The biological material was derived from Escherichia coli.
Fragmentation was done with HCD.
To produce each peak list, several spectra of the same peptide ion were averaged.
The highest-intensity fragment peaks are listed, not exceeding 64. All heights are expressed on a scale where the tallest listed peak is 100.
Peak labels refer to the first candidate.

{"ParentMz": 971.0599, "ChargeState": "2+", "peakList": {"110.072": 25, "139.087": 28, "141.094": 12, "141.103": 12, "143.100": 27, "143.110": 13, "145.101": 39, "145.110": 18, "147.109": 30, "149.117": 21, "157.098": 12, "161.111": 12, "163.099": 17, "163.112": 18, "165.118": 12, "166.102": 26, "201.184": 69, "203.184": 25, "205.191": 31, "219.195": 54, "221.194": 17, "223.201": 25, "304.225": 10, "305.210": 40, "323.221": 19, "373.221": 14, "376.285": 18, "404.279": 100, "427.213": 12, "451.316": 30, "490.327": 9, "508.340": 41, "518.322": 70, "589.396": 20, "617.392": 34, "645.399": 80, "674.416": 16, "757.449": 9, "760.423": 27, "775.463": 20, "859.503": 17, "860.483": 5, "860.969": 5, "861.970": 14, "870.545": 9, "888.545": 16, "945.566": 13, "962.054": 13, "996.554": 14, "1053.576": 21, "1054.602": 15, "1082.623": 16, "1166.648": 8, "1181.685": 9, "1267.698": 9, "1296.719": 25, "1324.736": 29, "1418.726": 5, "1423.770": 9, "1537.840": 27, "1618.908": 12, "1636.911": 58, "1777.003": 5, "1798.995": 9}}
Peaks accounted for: y1 (451.316), y2 (508.340), y3 (645.399), y4 (760.423), y5 (859.503), y6 (996.554), y7 (1053.576), y8 (1166.648), y9 (1267.698), y10 (1324.736), y12 (1537.840), b1 (404.279), b2 (518.322), b3 (617.392), b4 (674.416), b5 (775.463), b6 (888.545), b7 (945.566), b8 (1082.623), b9 (1181.685), b10 (1296.719), b5-H2O (757.449), b6-H2O (870.545), a1 (376.285), a2 (490.327), a3 (589.396), prec-H2O++ (962.054), int VG (157.098), imm H (110.072), whole tag (305.210)
Putative peptide: [+304.2054]-VNVGTIGHVDHGK[+304.2054], probability 0.99
PTMs: an iTRAQ 8-plex tag on the N-terminus and an iTRAQ 8-plex tag on K13; Chemical formula: C71[13C]14H141N25[15N]2O24; Share of listed intensity explained: 53%